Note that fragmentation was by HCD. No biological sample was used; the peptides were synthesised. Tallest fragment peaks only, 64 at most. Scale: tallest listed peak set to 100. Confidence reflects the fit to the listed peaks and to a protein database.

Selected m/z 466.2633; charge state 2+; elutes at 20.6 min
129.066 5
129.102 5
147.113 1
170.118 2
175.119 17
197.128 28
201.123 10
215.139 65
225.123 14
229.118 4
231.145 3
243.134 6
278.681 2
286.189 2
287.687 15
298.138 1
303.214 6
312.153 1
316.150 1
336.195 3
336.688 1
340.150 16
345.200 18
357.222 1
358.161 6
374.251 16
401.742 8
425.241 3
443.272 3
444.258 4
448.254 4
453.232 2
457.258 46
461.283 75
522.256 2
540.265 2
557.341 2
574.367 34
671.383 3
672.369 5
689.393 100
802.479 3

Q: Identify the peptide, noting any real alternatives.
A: EIDLSAKR
Confidence in the match: 0.99
Runners-up: -

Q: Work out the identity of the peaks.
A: 175.119: y1, 201.123: int(LS), 215.139: a2, 225.123: b2-H2O, 229.118: int(ID), 231.145: y4++, 243.134: b2, 278.681: y5-H2O++, 286.189: y2-NH3, 287.687: y5++, 298.138: int(DLS-H2O), 303.214: y2, 316.150: int(DLS), 336.195: y6-H2O++, 336.688: y6-NH3++, 340.150: b3-H2O, 345.200: y6++, 357.222: y3-NH3, 358.161: b3, 374.251: y3, 401.742: y7++, 443.272: y4-H2O, 444.258: y4-NH3, 453.232: b4-H2O, 457.258: p-H2O++, 461.283: y4, 540.265: b5-H2O, 557.341: y5-NH3, 574.367: y5, 671.383: y6-H2O, 672.369: y6-NH3, 689.393: y6, 802.479: y7